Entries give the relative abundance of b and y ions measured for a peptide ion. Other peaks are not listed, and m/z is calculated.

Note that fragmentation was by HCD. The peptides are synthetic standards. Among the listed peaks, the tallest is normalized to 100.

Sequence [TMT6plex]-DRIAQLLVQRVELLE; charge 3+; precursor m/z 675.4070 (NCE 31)
148.060|64 [y1]
251.153|16 [b2^2]
261.145|74 [y2]
343.213|10 [b4^2]
345.197|13 [b1]
374.229|10 [y3]
407.243|26 [b5^2]
463.785|58 [b6^2]
520.327|100 [b7^2]
569.861|55 [b8^2]
633.890|16 [b9^2]
670.401|52 [y11^2]
711.941|19 [b10^2]
758.441|10 [y6]
825.996|61 [b12^2]
840.512|13 [y14^2]
882.538|68 [b13^2]
886.499|19 [y7]
939.080|58 [b14^2]
985.568|32 [y8]
1098.652|23 [y9]
1211.736|10 [y10]

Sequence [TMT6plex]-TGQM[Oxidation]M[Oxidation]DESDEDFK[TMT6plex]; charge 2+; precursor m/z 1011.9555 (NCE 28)
331.218|14 [b1]
376.276|17 [y1]
388.239|4 [b2]
516.298|9 [b3]
523.344|100 [y2]
638.371|11 [y3]
663.333|4 [b4]
767.414|28 [y4]
810.369|1 [b5]
882.441|4 [y5]
925.396|11 [b6]
969.473|10 [y6]
1054.438|3 [b7]
1098.515|14 [y7]
1213.542|2 [y8]
1256.497|5 [b9]
1500.567|6 [b11]

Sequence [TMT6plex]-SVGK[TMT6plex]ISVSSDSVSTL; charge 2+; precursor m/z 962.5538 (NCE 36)
132.102|2 [y1]
233.150|7 [y2]
317.202|10 [b1]
320.182|2 [y3]
416.271|8 [b2]
473.292|2 [b3]
565.371|15 [b7^2]
608.887|12 [b8^2]
652.403|7 [b9^2]
709.916|100 [b10^2]
753.432|58 [b11^2]
802.967|18 [b12^2]
830.550|8 [b4]
846.483|13 [b13^2]
897.006|2 [b14^2]
943.634|5 [b5]
1030.666|4 [b6]
1129.734|3 [b7]
1216.767|1 [b8]
1418.826|4 [b10]
1505.858|2 [b11]

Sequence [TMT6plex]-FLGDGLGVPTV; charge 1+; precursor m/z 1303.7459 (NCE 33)
219.134|1 [y2]
316.187|8 [y3]
377.239|18 [b1]
490.323|16 [b2]
547.344|6 [b3]
662.371|54 [b4]
719.393|20 [b5]
832.477|26 [b6]
889.498|100 [b7]
988.567|71 [b8]
1186.667|2 [b10]

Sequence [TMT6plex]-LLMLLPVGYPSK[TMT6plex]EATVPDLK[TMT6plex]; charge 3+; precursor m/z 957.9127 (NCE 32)
343.254|34 [b1]
376.276|19 [y1]
456.338|30 [b2]
489.360|68 [y2]
587.379|39 [b3]
604.387|1 [y3]
700.463|65 [b4]
701.440|70 [y4]
729.950|4 [y9^2]
800.508|8 [y5]
813.547|92 [b5]
821.993|44 [y11^2]
886.051|3 [b12^2]
901.556|7 [y6]
903.524|9 [y12^2]
910.600|1 [b6]
932.035|18 [y13^2]
950.573|13 [b13^2]
972.593|12 [y7]
981.569|3 [y14^2]
986.091|7 [b14^2]
1009.668|6 [b7]
1030.096|100 [y15^2]
1036.615|11 [b15^2]
1066.690|5 [b8]
1086.149|18 [b16^2]
1086.638|35 [y16^2]
1101.635|5 [y8]
1143.180|12 [y17^2]
1192.189|15 [b18^2]
1208.700|10 [y18^2]
1229.753|7 [b9]
1248.731|2 [b19^2]
1265.242|6 [y19^2]
1642.978|4 [y11]

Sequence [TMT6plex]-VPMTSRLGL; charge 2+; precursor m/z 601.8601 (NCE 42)
132.102|5 [y1]
189.123|9 [y2]
302.207|3 [y3]
329.239|88 [b1]
426.291|3 [b2]
451.260|11 [b6^2]
458.309|3 [y4]
557.332|17 [b3]
646.388|9 [y6]
658.380|12 [b4]
745.412|5 [b5]
777.429|8 [y7]
874.482|100 [y8]

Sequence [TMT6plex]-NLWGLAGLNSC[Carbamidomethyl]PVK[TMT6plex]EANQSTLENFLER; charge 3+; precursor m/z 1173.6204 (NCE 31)
175.119|80 [y1]
304.162|10 [y2]
344.213|60 [b1]
417.246|10 [y3]
457.297|100 [b2]
564.314|7 [y4]
643.377|77 [b3]
678.357|47 [y5]
700.398|47 [b4]
807.400|13 [y6]
813.482|70 [b5]
884.519|70 [b6]
920.484|13 [y7]
941.541|37 [b7]
954.505|53 [y14^2]
985.058|70 [b14^2]
1021.531|20 [y8]
1049.580|63 [b15^2]
1052.565|80 [y16^2]
1054.625|33 [b8]
1085.098|37 [b16^2]
1108.563|27 [y9]
1132.581|23 [y17^2]
1142.120|53 [b17^2]
1206.149|20 [b18^2]
1233.118|37 [y19^2]
1236.622|13 [y10]
1249.665|10 [b19^2]
1255.700|13 [b10]
1289.660|13 [y20^2]
1300.189|13 [b20^2]
1318.171|73 [y21^2]
1350.665|23 [y11]
1353.690|57 [y22^2]
1356.731|17 [b21^2]
1410.232|13 [y23^2]
1415.730|27 [b11]
1421.252|23 [b22^2]
1421.702|63 [y12]
1438.742|80 [y24^2]
1478.274|10 [b23^2]
1531.782|40 [y25^2]
1550.745|23 [y13]
1588.324|17 [y26^2]
1611.851|7 [b13]
1672.871|30 [b26^2]
1908.002|7 [y14]

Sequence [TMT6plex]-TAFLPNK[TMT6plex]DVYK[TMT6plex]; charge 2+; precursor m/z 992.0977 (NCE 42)
331.218|48 [b1]
376.276|38 [y1]
402.255|95 [b2]
539.339|22 [y2]
549.323|100 [b3]
638.407|24 [y3]
661.398|12 [y7^2]
662.407|28 [b4]
673.398|12 [b8^2]
753.434|8 [y4]
873.503|4 [b6]
1110.692|4 [y5]
1321.788|17 [y7]
1345.788|6 [b8]

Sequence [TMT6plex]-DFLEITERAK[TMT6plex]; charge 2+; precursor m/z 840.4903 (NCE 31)
345.197|38 [b1]
376.276|38 [y1]
447.313|12 [y2]
473.798|12 [y6^2]
492.266|25 [b2]
603.414|25 [y3]
605.350|12 [b3]
668.395|100 [y9^2]
734.392|38 [b4]
833.504|25 [y5]
946.588|25 [y6]
1075.631|25 [y7]
1077.567|12 [b7]
1188.715|12 [y8]
1335.783|25 [y9]

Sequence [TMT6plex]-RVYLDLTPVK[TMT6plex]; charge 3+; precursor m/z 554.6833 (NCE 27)
286.702|48 [y3^2]
337.226|10 [y4^2]
376.276|11 [y1]
381.247|3 [b4^2]
438.761|69 [b5^2]
475.344|6 [y2]
495.303|19 [b6^2]
545.827|100 [b7^2]
572.397|75 [y3]
643.887|3 [b9^2]
673.445|8 [y4]
786.529|14 [y5]
876.514|2 [b5]
989.598|3 [b6]
1090.646|8 [b7]

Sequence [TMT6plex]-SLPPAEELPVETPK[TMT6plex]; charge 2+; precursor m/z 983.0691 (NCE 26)
317.202|20 [b1]
376.276|5 [y1]
430.286|95 [b2]
473.328|50 [y2]
527.339|7 [b3]
574.376|22 [y3]
695.429|5 [b5]
703.419|10 [y4]
719.903|1 [y11^2]
768.430|100 [y12^2]
802.487|2 [y5]
824.472|9 [b6]
824.972|7 [y13^2]
899.540|49 [y6]
953.514|16 [b7]
1012.624|10 [y7]
1066.598|31 [b8]
1141.667|7 [y8]
1262.719|4 [b10]
1270.709|4 [y9]
1341.746|2 [y10]
1391.762|10 [b11]
1438.799|10 [y11]
1492.810|11 [b12]
1535.852|45 [y12]
1648.936|2 [y13]

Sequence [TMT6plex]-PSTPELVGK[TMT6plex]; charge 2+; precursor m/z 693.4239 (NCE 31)
327.223|2 [b1]
376.276|24 [y1]
414.255|36 [b2]
433.297|64 [y2]
436.276|2 [y6^2]
515.303|100 [b3]
532.366|26 [y3]
645.450|25 [y4]
741.398|25 [b5]
774.492|4 [y5]
854.482|19 [b6]
871.545|91 [y6]
953.551|20 [b7]
972.593|12 [y7]
1010.572|4 [b8]
1059.625|8 [y8]

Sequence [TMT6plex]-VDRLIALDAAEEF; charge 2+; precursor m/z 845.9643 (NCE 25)
166.086|4 [y1]
295.129|3 [y2]
329.239|1 [b1]
424.171|2 [y3]
444.266|9 [b2]
449.290|2 [b6^2]
495.209|2 [y4]
505.832|7 [b7^2]
563.345|66 [b8^2]
566.246|2 [y5]
598.864|8 [b9^2]
600.367|1 [b3]
634.382|15 [b10^2]
681.273|1 [y6]
698.904|52 [b11^2]
713.451|2 [b4]
763.425|100 [b12^2]
826.535|7 [b5]
865.394|1 [y8]
897.572|3 [b6]
1010.656|5 [b7]
1125.683|5 [b8]
1196.720|3 [b9]
1247.663|5 [y11]
1267.757|6 [b10]
1362.690|2 [y12]
1396.800|6 [b11]